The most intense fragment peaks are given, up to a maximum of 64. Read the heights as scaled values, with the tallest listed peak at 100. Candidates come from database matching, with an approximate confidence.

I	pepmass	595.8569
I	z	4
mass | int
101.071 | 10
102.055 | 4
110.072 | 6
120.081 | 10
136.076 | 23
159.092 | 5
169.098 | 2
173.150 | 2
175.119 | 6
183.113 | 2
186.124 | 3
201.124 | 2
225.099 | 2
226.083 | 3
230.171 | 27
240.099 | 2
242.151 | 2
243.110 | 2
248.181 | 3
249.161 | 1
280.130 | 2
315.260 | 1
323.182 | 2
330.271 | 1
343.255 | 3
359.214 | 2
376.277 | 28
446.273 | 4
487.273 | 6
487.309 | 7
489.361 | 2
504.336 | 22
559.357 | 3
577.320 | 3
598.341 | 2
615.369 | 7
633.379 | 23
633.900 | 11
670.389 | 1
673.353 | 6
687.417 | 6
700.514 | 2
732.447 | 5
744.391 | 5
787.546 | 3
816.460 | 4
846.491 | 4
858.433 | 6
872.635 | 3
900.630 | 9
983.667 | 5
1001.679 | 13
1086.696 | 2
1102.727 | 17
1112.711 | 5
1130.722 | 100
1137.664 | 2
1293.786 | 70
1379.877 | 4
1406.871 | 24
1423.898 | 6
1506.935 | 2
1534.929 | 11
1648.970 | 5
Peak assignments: 101.07 = imm. Q, 102.06 = imm. E, 136.08 = imm. Y, 183.11 = internal SL-H2O, 201.12 = internal SL, 230.17 = tag ion, 242.15 = internal LQ, 243.11 = internal QN, 315.26 = a1, 343.26 = b1, 376.28 = y1, 487.31 = y2-NH3, 504.34 = y2, 615.37 = y3-H2O, 633.38 = y3, 700.51 = b2, 732.45 = y4, 787.55 = b3, 846.49 = y5, 872.64 = a4, 900.63 = b4, 983.67 = b5-H2O, 1001.68 = b5, 1102.73 = a6, 1112.71 = b6-H2O, 1130.72 = b6, 1293.79 = b7, 1406.87 = b8, 1506.94 = a9, 1534.93 = b9, 1648.97 = b10
What it could be:
#1 (tmt)-IK(tmt)SLTEYLQNVEQK(tmt) 0.99
Mods: a TMT 6/10/11-plex tag on the N-terminus, a TMT 6/10/11-plex tag on K2 and a TMT 6/10/11-plex tag on K14; Mass error: +0.1 ppm; Matched intensity: 78%; Source protein: Kinesin-1 heavy chain (KIF5B, P33176); Residues: 643-656; Taxon: Homo sapiens; Order not shown by the fragments: none

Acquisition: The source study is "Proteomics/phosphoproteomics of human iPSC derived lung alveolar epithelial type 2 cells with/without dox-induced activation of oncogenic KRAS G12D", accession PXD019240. The biological material was derived from Homo sapiens. The sample was digested using trypsin. Source instrument: Q Exactive HF-X. Peaks come from MaxQuant's processed lists, in which most multiply charged fragments are given as 1+.